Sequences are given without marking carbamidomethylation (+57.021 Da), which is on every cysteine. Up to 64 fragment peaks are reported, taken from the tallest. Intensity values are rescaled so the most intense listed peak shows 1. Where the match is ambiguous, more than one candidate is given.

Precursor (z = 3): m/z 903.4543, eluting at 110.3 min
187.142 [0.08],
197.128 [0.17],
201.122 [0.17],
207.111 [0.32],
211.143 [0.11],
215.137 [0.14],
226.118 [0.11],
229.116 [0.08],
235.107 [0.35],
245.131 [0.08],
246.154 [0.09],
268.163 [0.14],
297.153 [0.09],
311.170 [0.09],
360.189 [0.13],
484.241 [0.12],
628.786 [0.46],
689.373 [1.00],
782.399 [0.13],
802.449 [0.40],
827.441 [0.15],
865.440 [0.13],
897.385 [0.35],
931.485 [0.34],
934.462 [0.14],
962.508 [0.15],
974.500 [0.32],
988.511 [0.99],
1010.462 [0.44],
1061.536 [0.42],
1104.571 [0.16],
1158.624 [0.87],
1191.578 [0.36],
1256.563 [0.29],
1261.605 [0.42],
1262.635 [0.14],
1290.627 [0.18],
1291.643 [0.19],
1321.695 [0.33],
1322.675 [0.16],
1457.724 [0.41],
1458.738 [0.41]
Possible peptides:
#1 FPGM[Oxidation]TSPYLYTLYGLGELPQAFAR, probability 90%
Molecular formula: C128H186N28O35S; Intensity explained: 51%; Cleavages seen: 10 of 23; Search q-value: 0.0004
Identified fragments:
- TL-CO internal, 187.142
- TL-H2O internal, 197.128
- LP internal, 211.143
- TL internal, 215.137
- PQ internal, 226.118
- b2, 245.131
- y2, 246.154
- PQA internal, 297.153
- y6, 689.373
- y7, 802.449
- b8, 897.385
- y8, 931.485
- y9, 988.511
- b9, 1010.462
- y11, 1158.624
- b11-H2O, 1256.563
- y12, 1321.695

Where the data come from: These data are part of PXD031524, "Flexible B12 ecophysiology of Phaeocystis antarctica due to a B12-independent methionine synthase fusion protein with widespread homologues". The sample is from Phaeocystis antarctica. enzyme=trypsin. Measured on Q Exactive.